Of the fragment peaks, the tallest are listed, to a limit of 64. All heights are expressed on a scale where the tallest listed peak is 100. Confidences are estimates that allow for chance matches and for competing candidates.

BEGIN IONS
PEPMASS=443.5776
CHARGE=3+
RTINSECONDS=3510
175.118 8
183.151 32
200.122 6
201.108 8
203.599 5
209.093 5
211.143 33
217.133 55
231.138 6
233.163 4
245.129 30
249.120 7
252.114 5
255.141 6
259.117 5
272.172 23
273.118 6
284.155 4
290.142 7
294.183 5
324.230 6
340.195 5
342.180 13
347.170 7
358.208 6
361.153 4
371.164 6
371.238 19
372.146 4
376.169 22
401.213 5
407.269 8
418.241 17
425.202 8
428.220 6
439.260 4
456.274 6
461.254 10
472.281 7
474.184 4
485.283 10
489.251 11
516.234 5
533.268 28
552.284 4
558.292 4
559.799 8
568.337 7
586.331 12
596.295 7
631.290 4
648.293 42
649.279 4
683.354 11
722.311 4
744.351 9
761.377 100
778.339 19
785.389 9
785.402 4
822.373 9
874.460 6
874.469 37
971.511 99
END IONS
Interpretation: LPFPIIDDKDR, probability 99%
PTMs: none; Calculated monoisotopic mass: 1327.7136 Da; Precursor error: -2.0 ppm; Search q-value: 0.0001; Species: Rattus norvegicus; Observed mass: 1327.711 Da; Residues whose order the peaks leave open: L1-P2
Peak annotations:
y6	761.377
y8	971.511
internal PF-CO	217.133
y5	648.293
b2	211.143
a2	183.151
internal PF	245.129
y4	533.268
y3	418.241
internal PFP	342.180
y6-NH3	744.351
y9^2	559.799
y1	175.118
y3-NH3^2	201.108
y2	290.142
y7	874.460
y2-NH3	273.118
b3	358.208
y4-NH3	516.234
y3-NH3	401.213
internal DDKD	474.184

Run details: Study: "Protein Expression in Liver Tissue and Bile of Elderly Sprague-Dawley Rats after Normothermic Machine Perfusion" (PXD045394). The origin of the sample is Rattus norvegicus. Recorded for this sample: strain: Sprague-Dawley; material: liver tissue. Cleaved with trypsin. These spectra were measured on impact II.